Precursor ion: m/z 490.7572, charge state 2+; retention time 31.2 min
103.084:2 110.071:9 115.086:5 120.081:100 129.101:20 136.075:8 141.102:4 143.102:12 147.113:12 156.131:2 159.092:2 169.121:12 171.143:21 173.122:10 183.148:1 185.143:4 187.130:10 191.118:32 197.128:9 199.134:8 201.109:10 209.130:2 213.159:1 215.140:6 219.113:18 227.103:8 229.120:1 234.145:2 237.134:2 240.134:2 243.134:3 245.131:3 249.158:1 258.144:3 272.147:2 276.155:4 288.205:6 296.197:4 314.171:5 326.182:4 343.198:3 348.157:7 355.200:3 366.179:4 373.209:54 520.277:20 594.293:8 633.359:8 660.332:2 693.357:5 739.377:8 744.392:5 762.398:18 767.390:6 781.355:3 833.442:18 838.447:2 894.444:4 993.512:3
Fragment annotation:
120.081  immonium F
129.101  y1-H2O
147.113  y1
191.118  a2
215.140  internal EI-CO
219.113  b2
227.103  internal PE
243.134  internal EI
245.131  internal FP
258.144  y2-H2O
276.155  y2
314.171  internal AEI
348.157  b3
355.200  y3-H2O
373.209  y3
520.277  y4
633.359  y5
744.392  y6-H2O
762.398  y6
833.442  y7
First choice: FAEIFPEK, probability 0.99
Formula: C48H69N9O13
Theoretical neutral mass: 979.5015 Da
Mass error: -1.7 ppm
Matched intensity: 63%
Neutral mass: 979.500 Da
Order not shown by the fragments: none

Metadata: Cleavage enzyme: trypsin.